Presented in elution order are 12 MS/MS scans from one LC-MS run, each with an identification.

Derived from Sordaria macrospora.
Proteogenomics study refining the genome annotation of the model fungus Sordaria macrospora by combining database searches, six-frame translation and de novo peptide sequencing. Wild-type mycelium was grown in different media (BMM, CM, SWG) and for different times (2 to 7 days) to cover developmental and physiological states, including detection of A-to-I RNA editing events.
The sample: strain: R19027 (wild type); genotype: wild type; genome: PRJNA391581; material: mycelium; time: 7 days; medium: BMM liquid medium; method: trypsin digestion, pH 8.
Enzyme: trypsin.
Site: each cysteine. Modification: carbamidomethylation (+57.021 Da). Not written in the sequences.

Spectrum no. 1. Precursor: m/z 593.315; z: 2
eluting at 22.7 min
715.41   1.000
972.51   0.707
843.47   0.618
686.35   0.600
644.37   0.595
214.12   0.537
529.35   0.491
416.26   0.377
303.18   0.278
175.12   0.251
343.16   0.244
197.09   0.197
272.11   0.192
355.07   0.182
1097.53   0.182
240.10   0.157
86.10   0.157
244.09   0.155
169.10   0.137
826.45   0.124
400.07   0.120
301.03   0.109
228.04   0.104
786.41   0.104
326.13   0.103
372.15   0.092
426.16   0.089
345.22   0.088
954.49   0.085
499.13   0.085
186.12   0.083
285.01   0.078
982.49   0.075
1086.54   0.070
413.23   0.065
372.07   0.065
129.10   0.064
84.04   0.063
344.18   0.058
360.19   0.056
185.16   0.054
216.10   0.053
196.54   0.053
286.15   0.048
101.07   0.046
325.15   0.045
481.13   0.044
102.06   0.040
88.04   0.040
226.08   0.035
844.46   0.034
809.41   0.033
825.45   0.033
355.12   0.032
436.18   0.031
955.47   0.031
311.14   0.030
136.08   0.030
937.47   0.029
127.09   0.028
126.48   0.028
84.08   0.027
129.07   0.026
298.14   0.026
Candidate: VNEQADIIQR
Confidence: 99%
Chemical formula: C49H84N16O18
Monoisotopic mass: 1184.6149 Da
Share of listed intensity explained: 68%
Cleavages seen: 9 of 9
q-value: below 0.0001
Identified fragments: imm. E-H2O (84.04), imm. L/I (86.10), imm. D (88.04), imm. Q (101.07), imm. E (102.06), y1 (175.12), a2 (186.12), b2-NH3 (197.09), b2 (214.12), int NE-CO (216.10), int NE-H2O (226.08), int NE (244.09), y2-NH3 (286.15), y2 (303.18), b3-H2O (325.15), b3-NH3 (326.13), b3 (343.16), int NEQ (372.15), y7-H2O++ (413.23), y3 (416.26), y4 (529.35), y5 (644.37), y6 (715.41), y7-NH3 (826.45), y7 (843.47), y8-H2O (954.49), y8 (972.51), y9 (1086.54)

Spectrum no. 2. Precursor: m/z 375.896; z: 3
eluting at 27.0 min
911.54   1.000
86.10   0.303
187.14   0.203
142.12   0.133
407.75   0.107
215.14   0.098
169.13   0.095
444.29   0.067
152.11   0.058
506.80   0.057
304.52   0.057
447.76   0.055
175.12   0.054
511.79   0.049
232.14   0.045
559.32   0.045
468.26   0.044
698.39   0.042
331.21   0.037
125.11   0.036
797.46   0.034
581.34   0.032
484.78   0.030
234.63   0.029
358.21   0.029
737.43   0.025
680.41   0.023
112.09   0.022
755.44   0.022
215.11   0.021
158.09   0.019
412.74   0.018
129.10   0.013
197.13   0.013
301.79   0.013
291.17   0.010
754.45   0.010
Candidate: LTPVRDIVGR
Confidence: 99%
Chemical formula: C49H88N16O14
Monoisotopic mass: 1124.6666 Da
Share of listed intensity explained: 82%
Cleavages seen: 9 of 9
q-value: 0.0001
Identified fragments: imm. L/I (86.10), imm. R-NH3 (112.09), y1-NH3 (158.09), y1 (175.12), a2 (187.14), b2-H2O (197.13), y2-NH3 (215.11), b2 (215.14), y2 (232.14), y8+++ (304.52), y3 (331.21), y6++ (358.21), y7++ (407.75), y4 (444.29), y8-NH3++ (447.76), int PVRD (468.26), y9++ (506.80), y5 (559.32), int PVRDI (581.34), int PVRDIV (680.41), y6-NH3 (698.39), y7-NH3 (797.46), y8 (911.54)

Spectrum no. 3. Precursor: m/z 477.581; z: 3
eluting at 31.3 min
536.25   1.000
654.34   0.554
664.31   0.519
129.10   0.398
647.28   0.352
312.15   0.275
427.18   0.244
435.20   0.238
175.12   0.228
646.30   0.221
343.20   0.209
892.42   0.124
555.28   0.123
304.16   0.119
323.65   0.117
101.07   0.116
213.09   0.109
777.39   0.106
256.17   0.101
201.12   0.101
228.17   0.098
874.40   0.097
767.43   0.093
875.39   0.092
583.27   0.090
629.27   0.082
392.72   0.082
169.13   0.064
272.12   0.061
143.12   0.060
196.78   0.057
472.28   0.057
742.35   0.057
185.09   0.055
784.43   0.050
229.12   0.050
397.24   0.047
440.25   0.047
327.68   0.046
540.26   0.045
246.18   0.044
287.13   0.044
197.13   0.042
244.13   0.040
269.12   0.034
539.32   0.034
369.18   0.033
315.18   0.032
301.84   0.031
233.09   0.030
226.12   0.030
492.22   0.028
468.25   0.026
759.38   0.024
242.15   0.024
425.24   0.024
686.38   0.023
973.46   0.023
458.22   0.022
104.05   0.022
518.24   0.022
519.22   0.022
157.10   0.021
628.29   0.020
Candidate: VKDPVDIQTMER
Confidence: 99%
Chemical formula: C60H103N17O21S
Monoisotopic mass: 1429.7235 Da
Share of listed intensity explained: 76%
Cleavages seen: 10 of 11
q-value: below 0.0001
Identified fragments: imm. M (104.05), int PV-CO (169.13), y1 (175.12), int DP-CO (185.09), int PV (197.13), int DI-CO (201.12), int DP (213.09), b2 (228.17), int DI (229.12), int TM (233.09), int IQ (242.15), int KD (244.13), y2-NH3 (287.13), y2 (304.16), int DPV (312.15), y5-H2O++ (323.65), b6++ (327.68), b3 (343.20), int PVDI (425.24), int DPVD (427.18), y3 (435.20), b4 (440.25), int DIQT (458.22), y4-H2O (518.24), y4-NH3 (519.22), y4 (536.25), b5 (539.32), y5-H2O (646.30), y5-NH3 (647.28), b6 (654.34), y5 (664.31), y6-H2O (759.38), b7 (767.43), y6 (777.39), y7-H2O (874.40), y7-NH3 (875.39), y7 (892.42)

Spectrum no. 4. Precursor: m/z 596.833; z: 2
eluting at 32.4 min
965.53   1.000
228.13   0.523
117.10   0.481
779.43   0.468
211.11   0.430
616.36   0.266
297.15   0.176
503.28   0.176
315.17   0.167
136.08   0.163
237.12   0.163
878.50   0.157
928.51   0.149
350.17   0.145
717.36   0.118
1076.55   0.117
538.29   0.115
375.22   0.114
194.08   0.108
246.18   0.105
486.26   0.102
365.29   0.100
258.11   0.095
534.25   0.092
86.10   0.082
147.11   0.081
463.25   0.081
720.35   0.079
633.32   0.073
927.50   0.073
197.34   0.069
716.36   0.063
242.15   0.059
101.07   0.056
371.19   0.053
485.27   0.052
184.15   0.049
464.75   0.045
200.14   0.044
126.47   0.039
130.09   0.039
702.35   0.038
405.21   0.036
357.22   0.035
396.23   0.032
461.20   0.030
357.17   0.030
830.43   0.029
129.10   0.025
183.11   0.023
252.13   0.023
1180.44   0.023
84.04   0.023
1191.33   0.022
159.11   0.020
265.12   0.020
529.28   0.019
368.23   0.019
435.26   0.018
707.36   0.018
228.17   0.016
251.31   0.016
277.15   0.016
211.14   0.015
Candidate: VQSVYIQEVK
Confidence: 99%
Chemical formula: C54H89N13O17
Monoisotopic mass: 1191.6499 Da
Share of listed intensity explained: 72%
Cleavages seen: 8 of 9
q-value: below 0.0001
Identified fragments: imm. E-H2O (84.04), imm. L/I (86.10), imm. Q (101.07), y1-H2O (129.10), y1-NH3 (130.09), imm. Y (136.08), y1 (147.11), a2 (200.14), b2-NH3 (211.11), b2 (228.13), y2-H2O (228.17), int IQ (242.15), y2 (246.18), int QE (258.11), int YI (277.15), b3-H2O (297.15), b3 (315.17), int SVY (350.17), y3-H2O (357.22), int IQE (371.19), y3 (375.22), b4-H2O (396.23), int YIQ (405.21), int SVYI (463.25), y4-H2O (485.27), y4-NH3 (486.26), y4 (503.28), int YIQE (534.25), y9-H2O++ (538.29), y5 (616.36), y6 (779.43), y7 (878.50), y8 (965.53), y9-NH3 (1076.55)

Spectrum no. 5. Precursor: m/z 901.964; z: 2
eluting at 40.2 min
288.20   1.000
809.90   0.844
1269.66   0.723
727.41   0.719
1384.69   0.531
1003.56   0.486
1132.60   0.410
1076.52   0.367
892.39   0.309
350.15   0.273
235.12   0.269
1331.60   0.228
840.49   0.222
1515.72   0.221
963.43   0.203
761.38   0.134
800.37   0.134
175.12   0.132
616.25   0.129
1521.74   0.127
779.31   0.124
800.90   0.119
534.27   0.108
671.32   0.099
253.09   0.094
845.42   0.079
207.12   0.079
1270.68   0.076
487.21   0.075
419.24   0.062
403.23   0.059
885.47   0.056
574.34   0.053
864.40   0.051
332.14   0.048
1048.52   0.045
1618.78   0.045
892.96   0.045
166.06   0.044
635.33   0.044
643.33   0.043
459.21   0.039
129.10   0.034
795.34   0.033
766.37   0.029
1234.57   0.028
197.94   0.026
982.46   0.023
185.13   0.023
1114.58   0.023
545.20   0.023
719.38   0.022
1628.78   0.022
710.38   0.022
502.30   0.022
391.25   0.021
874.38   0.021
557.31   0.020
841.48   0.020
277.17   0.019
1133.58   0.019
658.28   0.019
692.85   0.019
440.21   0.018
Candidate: LAPHDHEYLPQVDLR
Confidence: 99%
Chemical formula: C81H123N23O24
Monoisotopic mass: 1801.9111 Da
Share of listed intensity explained: 86%
Cleavages seen: 13 of 14
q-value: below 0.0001
Identified fragments: y1 (175.12), b2 (185.13), int PH-CO (207.12), int PH (235.12), int HD (253.09), y2 (288.20), int PHD (350.15), a4 (391.25), y3 (403.23), b4 (419.24), int PQVD (440.21), int PHDH (487.21), y4 (502.30), b5 (534.27), int DHEY (545.20), int PHDHE (616.25), y10++ (635.33), a6 (643.33), b6 (671.32), y11++ (692.85), y6-NH3 (710.38), y6 (727.41), y12++ (761.38), int PHDHEY (779.31), b7 (800.37), y13-H2O++ (800.90), y13++ (809.90), y7 (840.49), y14++ (845.42), p-H2O++ (892.96), b8 (963.43), y8 (1003.56), a9 (1048.52), b9 (1076.52), y9-H2O (1114.58), y9 (1132.60), y10 (1269.66), y11 (1384.69), b13 (1515.72), y12 (1521.74)

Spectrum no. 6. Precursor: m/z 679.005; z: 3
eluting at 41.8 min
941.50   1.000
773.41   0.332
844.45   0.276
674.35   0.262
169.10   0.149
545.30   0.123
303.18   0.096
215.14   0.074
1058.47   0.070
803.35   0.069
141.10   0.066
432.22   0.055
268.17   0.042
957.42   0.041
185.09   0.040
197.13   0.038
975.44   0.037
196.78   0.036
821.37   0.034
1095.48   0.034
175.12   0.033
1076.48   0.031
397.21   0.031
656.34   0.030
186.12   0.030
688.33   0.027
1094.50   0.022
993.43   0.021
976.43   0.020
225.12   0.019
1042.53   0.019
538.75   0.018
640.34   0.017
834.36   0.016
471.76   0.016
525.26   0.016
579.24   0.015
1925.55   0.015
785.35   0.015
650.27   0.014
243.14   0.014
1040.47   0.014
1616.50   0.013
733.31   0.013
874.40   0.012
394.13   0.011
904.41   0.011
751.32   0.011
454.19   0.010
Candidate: ELGKDYDATTPAVEIEQR
Confidence: 99%
Chemical formula: C87H139N23O33
Monoisotopic mass: 2033.9906 Da
Share of listed intensity explained: 84%
Cleavages seen: 10 of 17
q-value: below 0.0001
Identified fragments: int PA (169.10), y1 (175.12), int GK (186.12), a2 (215.14), b2-H2O (225.12), b2 (243.14), int PAV (268.17), y2 (303.18), int DYD (394.13), int PAVE (397.21), y3 (432.22), b5-H2O (525.26), b10-H2O++ (538.75), y4 (545.30), y5-H2O (656.34), y5 (674.35), b6-H2O (688.33), y6 (773.41), b7-H2O (803.35), b7 (821.37), y7 (844.45), b8-H2O (874.40), y8 (941.50), b9-H2O (975.44), b9-NH3 (976.43), b10-H2O (1076.48), b10 (1094.50)

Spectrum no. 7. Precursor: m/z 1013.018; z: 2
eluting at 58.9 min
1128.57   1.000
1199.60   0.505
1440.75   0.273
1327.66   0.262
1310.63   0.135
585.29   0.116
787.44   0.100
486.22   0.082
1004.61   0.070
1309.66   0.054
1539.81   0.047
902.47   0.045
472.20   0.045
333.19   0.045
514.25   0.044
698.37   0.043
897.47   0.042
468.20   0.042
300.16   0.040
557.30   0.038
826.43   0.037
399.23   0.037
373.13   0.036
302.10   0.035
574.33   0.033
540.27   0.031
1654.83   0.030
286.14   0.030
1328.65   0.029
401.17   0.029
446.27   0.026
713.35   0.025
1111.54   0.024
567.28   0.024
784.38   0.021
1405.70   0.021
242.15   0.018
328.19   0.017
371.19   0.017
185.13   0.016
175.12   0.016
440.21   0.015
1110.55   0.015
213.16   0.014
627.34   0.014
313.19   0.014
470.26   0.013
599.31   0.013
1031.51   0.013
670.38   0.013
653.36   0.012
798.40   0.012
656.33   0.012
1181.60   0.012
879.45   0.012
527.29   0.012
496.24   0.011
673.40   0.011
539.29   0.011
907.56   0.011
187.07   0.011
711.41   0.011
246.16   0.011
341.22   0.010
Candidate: LADADVLQAPEDNVQLSAR
Confidence: 99%
Chemical formula: C85H141N25O32
Monoisotopic mass: 2024.0174 Da
Share of listed intensity explained: 88%
Cleavages seen: 17 of 18
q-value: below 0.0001
Identified fragments: y1 (175.12), b2 (185.13), int AD (187.07), int VL (213.16), int LQ (242.15), y2 (246.16), int ADV (286.14), b3 (300.16), int DAD (302.10), int LQA (313.19), int DVL (328.19), y3 (333.19), int VLQ (341.22), b4 (371.19), int ADAD (373.13), int ADVL (399.23), int DADV (401.17), y4 (446.27), b5-H2O (468.20), b5 (486.22), a6 (557.30), b6-H2O (567.28), y5 (574.33), b6 (585.29), y6 (673.40), b7 (698.37), y7 (787.44), b8 (826.43), b9-H2O (879.45), b9 (897.47), y8 (902.47), y9 (1031.51), y10-H2O (1110.55), y10-NH3 (1111.54), y10 (1128.57), y11-H2O (1181.60), y11 (1199.60), y12-H2O (1309.66), y12-NH3 (1310.63), y12 (1327.66), y13 (1440.75), y14 (1539.81), y15 (1654.83)

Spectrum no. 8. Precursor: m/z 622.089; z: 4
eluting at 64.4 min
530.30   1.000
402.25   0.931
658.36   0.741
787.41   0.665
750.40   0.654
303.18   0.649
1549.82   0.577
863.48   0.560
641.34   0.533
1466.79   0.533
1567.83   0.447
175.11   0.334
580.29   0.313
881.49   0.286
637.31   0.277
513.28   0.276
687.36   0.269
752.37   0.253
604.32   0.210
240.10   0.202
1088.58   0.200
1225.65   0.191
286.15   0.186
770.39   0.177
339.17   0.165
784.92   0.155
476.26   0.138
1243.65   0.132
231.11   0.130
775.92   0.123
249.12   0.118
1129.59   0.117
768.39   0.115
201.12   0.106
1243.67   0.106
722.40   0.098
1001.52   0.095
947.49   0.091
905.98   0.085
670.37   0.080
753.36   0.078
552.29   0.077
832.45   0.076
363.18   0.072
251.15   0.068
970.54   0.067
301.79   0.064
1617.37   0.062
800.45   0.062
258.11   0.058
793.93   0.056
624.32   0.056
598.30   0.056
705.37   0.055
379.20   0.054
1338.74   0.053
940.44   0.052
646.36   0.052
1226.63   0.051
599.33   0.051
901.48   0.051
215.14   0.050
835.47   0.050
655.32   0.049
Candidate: EFALHGLLPQHIQTLEQQVQR
Confidence: 99%
Chemical formula: C111H177N33O32
Monoisotopic mass: 2484.3237 Da
Share of listed intensity explained: 76%
Cleavages seen: 10 of 20
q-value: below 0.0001
Identified fragments: int TL (215.14), int EQ-H2O (240.10), a2 (249.12), int LH (251.15), int EQ (258.11), y2-NH3 (286.15), y2 (303.18), int PQH (363.18), y3 (402.25), int LPQH (476.26), y4-NH3 (513.28), y4 (530.30), b5-H2O (580.29), b5 (598.30), int PQHIQ (604.32), b6-H2O (637.31), y5-NH3 (641.34), b6 (655.32), y5 (658.36), b12-NH3++ (670.37), int PQHIQT (705.37), b7-H2O (750.40), y6-NH3 (770.39), b14-NH3++ (784.92), y6 (787.41), y13-H2O++ (793.93), b8-H2O (863.48), b8 (881.49), b16-NH3++ (905.98), b10-H2O (1088.58), y9 (1129.59), b11-H2O (1225.65), b11-NH3 (1226.63), b11 (1243.67), b12-H2O (1338.74), b13-H2O (1466.79), b14-H2O (1567.83)

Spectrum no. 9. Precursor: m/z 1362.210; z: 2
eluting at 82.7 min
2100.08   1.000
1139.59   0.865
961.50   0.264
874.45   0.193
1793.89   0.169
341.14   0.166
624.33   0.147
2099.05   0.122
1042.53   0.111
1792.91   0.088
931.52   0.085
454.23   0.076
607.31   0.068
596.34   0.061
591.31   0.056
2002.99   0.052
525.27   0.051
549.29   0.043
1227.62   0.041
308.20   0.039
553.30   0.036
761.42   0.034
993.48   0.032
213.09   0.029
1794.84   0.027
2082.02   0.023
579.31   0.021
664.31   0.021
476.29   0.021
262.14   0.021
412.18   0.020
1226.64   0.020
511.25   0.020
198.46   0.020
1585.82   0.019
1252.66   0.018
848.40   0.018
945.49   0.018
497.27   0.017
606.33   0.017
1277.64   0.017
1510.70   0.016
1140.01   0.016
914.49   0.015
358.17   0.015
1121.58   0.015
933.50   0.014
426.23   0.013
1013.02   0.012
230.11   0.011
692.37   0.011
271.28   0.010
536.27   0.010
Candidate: VAPDQLPPLPANEELPPAPIDSSIDK
Confidence: 90%
Chemical formula: C122H195N29O41
Monoisotopic mass: 2722.4065 Da
Share of listed intensity explained: 74%
Cleavages seen: 11 of 25
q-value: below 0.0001
Identified fragments: int PD (213.09), y2 (262.14), int LPP (308.20), int PDQ (341.14), int APDQ (412.18), int PDQL (454.23), int PPLPA (476.29), b5 (511.25), y5 (549.29), int PPAPID (591.31), a6 (596.34), b6-H2O (606.33), b6-NH3 (607.31), b6 (624.33), y6 (664.31), y8 (874.45), b9-NH3 (914.49), b9 (931.52), y9 (945.49), y10 (1042.53), y11-H2O (1121.58), y11 (1139.59), y12 (1252.66), y17 (1792.91), y20 (2100.08)

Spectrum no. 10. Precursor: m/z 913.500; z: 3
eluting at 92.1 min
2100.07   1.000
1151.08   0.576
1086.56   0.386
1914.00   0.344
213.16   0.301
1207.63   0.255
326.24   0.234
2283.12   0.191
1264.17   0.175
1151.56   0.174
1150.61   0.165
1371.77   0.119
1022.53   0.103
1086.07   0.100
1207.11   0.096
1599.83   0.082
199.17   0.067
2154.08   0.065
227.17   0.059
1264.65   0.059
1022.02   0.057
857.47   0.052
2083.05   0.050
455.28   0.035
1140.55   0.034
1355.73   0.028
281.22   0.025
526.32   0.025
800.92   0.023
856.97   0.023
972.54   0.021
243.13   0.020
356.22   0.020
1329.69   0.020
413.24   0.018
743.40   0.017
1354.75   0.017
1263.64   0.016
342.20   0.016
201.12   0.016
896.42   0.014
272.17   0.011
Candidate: VLLIEAGESNLNNPWVFRPGIFPR
Confidence: 90%
Chemical formula: C128H196N34O33
Monoisotopic mass: 2737.4704 Da
Share of listed intensity explained: 58%
Cleavages seen: 11 of 23
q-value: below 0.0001
Identified fragments: b2 (213.16), int LL (227.17), int IE (243.13), y2 (272.17), b3 (326.24), int LIE (356.22), y7-NH3++ (413.24), y12++ (743.40), y14++ (856.97), y8-NH3 (972.54), y17++ (1022.02), y17++ M+1 (1022.53), y19++ (1086.07), y21++ (1207.11), y22++ (1263.64), y11-NH3 (1354.75), y11 (1371.77), y13 (1599.83), y16 (1914.00), y18-NH3 (2083.05), y18 (2100.07), y19-NH3 (2154.08), y20-NH3 (2283.12)

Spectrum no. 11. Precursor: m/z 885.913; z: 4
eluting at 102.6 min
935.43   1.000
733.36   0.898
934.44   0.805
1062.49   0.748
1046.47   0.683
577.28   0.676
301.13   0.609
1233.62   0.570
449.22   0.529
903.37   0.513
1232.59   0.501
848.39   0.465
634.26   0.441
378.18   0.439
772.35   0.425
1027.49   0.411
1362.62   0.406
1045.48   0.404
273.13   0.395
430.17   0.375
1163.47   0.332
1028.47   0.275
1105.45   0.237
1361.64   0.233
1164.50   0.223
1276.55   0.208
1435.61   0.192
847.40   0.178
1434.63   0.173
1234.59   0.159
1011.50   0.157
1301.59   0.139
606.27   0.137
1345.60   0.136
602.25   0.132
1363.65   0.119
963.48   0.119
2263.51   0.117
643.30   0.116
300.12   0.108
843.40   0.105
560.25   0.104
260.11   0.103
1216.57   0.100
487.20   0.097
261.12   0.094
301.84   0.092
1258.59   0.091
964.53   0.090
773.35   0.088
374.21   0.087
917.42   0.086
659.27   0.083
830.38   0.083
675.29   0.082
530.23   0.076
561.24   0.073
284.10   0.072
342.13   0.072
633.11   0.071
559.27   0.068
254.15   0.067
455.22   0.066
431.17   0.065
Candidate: NWEGFGPDPYLTGIAMSETIEGIQSNGVQACAK
Confidence: 99%
Chemical formula: C154H234N40O52S2
Monoisotopic mass: 3539.6337 Da
Share of listed intensity explained: 55%
Cleavages seen: 17 of 32
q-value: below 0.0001
Identified fragments: int PY (261.12), a2 (273.13), b2-NH3 (284.10), b2 (301.13), y3 (378.18), b3 (430.17), int QACA (431.17), y4 (449.22), b4 (487.20), y5-NH3 (560.25), y5 (577.28), a5 (606.27), b5 (634.26), y7 (733.36), y8-NH3 (830.38), y8 (847.40), b8 (903.37), y9-NH3 (917.42), y9 (934.44), y10-NH3 (1045.48), y10 (1062.49), b10 (1163.47), y12 (1232.59), b11 (1276.55), y13 (1361.64), b13 (1434.63)
Likely also present: DPEIM(+15.99)GIMSDPVMQAILQQAQSDPAALSEHM(+15.99)R, charge 4, m/z 886.16; its peaks: b6 (659.27), y5 (675.29), b7 (772.35), b10 (1105.45)

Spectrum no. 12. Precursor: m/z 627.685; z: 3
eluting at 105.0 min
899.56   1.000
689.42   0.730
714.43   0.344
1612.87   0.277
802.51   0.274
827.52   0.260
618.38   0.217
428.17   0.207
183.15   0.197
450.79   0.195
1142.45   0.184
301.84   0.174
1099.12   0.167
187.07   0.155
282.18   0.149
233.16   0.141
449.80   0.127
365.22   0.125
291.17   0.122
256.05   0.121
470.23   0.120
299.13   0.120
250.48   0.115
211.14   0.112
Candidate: LFSESFSALPLATLIGSK
Confidence: 90%
Chemical formula: C88H141N19O26
Monoisotopic mass: 1880.0295 Da
Share of listed intensity explained: 49%
Cleavages seen: 5 of 17
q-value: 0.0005
Identified fragments: int LP (211.14), a2 (233.16), int ALP (282.18), y3 (291.17), y6 (618.38), y7 (689.42), y8 (802.51), y9 (899.56)